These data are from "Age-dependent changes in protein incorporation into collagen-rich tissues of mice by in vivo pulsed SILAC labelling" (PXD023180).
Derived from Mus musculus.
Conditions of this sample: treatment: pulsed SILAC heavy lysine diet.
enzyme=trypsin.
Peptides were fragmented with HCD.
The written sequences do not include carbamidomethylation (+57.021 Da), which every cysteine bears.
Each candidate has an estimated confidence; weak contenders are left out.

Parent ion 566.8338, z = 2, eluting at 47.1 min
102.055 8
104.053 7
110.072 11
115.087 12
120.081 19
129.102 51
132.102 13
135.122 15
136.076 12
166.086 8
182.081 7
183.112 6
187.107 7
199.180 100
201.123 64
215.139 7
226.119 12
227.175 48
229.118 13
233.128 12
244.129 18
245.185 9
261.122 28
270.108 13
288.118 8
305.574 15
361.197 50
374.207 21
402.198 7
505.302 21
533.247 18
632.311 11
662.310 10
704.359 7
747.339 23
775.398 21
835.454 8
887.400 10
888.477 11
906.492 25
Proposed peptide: ILASDKPYIL [99%]
Mods: none
Elemental formula: C54H89N11O15
Theoretical neutral mass: 1131.6540 Da
Intensity explained: 36%
From protein: Alpha-actinin-2 (Actn2, Q9JI91)
Location: 837-846
Taxon: Mus musculus
Termini: one end was not made by the enzyme
Residues whose order the peaks leave open: S4-K6, P7-Y8
Peak labels:
* 132.102 = y1
* 136.076 = immonium Y
* 199.180 = a2
* 227.175 = b2
* 245.185 = y2
* 374.207 = int. PYI
* 402.198 = int. ASDK
* 505.302 = y4
* 835.454 = y7
* 888.477 = b8
* 906.492 = y8